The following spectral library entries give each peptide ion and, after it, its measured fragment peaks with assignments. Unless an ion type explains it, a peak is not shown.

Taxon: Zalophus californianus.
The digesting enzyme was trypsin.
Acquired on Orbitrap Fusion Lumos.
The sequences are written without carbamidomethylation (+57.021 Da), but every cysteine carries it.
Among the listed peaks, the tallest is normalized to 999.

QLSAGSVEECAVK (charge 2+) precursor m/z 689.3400
129.065 -> I=92 [int. AG], 129.102 -> I=331 [y1-H2O], 130.086 -> I=127 [y1-NH3], 131.081 -> I=73 [int. SA-CO], 133.042 -> I=60 [immonium C(cam)], 141.065 -> I=67 [int. SA-H2O], 147.112 -> I=231 [y1], 159.076 -> I=73 [int. SA], 201.123 -> I=74 [int. LS], 214.154 -> I=744 [a2]
216.097 -> I=66 [int. SAG], 224.139 -> I=172 [b2-H2O], 225.123 -> I=153 [b2-NH3], 229.118 -> I=60 [int. VE], 242.149 -> I=231 [b2], 246.181 -> I=116 [y2], 311.171 -> I=122 [b3-H2O], 312.155 -> I=270 [b3-NH3], 317.218 -> I=92 [y3], 329.182 -> I=84 [b3]
331.142 -> I=72 [int. CAV], 382.209 -> I=58 [b4-H2O], 383.194 -> I=87 [b4-NH3], 440.213 -> I=65 [b5-NH3], 477.248 -> I=284 [y4], 490.161 -> I=56 [int. EECA], 606.290 -> I=233 [y5], 625.329 -> I=77 [b7-H2O], 680.332 -> I=434 [parent-H2O++], 717.324 -> I=71 [y6-H2O]
735.333 -> I=415 [y6], 754.374 -> I=58 [b8-H2O], 834.402 -> I=297 [y7], 883.415 -> I=77 [b9-H2O], 921.433 -> I=264 [y8], 960.442 -> I=93 [y9-H2O], 978.455 -> I=735 [y9], 1043.446 -> I=79 [b10-H2O], 1049.491 -> I=293 [y10], 1114.481 -> I=124 [b11-H2O]
1118.507 -> I=70 [y11-H2O], 1136.522 -> I=999 [y11], 1249.608 -> I=69 [y12]
Confidence: 99%

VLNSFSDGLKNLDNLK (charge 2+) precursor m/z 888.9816
147.112 -> I=548 [y1], 185.164 -> I=992 [a2], 200.139 -> I=199 [int. LN-CO], 202.082 -> I=386 [int. NS], 213.159 -> I=711 [b2], 228.134 -> I=362 [int. LN], 260.197 -> I=250 [y2], 315.167 -> I=154 [int. LNS], 327.203 -> I=353 [b3], 331.139 -> I=153 [int. NSF-H2O]
349.149 -> I=157 [int. NSF], 374.240 -> I=396 [y3], 396.224 -> I=187 [b4-H2O], 414.236 -> I=220 [b4], 471.256 -> I=142 [y4-H2O], 489.266 -> I=235 [y4], 602.349 -> I=195 [y5], 682.359 -> I=207 [y12++], 716.394 -> I=625 [y6], 725.877 -> I=249 [y13++]
774.390 -> I=175 [y14-NH3++], 782.900 -> I=401 [y14++], 839.439 -> I=247 [y15++], 844.487 -> I=533 [y7], 1014.592 -> I=758 [y9], 1129.615 -> I=355 [y10], 1216.651 -> I=999 [y11], 1363.719 -> I=428 [y12], 1450.751 -> I=385 [y13]
Confidence: 99%